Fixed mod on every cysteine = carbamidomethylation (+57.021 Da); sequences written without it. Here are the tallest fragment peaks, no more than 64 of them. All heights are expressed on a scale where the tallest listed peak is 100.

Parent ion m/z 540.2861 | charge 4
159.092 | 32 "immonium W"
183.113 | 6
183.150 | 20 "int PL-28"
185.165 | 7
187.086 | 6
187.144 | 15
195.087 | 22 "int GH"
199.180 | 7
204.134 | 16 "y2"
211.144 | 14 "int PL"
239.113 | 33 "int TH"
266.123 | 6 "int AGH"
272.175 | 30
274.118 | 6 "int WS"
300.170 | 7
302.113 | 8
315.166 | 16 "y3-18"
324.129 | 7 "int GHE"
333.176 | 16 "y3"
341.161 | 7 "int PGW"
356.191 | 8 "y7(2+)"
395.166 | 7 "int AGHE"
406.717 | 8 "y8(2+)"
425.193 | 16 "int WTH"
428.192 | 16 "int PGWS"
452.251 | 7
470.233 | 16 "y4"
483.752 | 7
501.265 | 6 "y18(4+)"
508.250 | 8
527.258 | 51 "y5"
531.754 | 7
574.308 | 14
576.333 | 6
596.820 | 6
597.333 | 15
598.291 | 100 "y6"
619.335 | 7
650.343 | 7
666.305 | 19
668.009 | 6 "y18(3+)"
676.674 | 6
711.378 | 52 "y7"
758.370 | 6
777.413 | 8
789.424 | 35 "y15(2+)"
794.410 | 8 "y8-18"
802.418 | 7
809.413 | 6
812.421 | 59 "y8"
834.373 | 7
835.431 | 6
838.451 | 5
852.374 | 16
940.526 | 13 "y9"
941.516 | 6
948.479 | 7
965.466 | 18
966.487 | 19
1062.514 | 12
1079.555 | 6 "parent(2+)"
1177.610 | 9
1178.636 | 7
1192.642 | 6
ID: [+43.0058]-IWTHPGWSPLKTLAGHEGK
Confidence: 99%
Elemental formula: C100H148N28O26; Matched intensity: 64%; Protein's organism: Homo sapiens; Observed mass: 2157.115 Da; Order not shown by the fragments: W2-H4, P5-L10, G18-K19

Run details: Taxonomy: Homo sapiens. Recorded for this sample: strain: LoVo. Protein digestion was performed with trypsin. Fragmentation: HCD.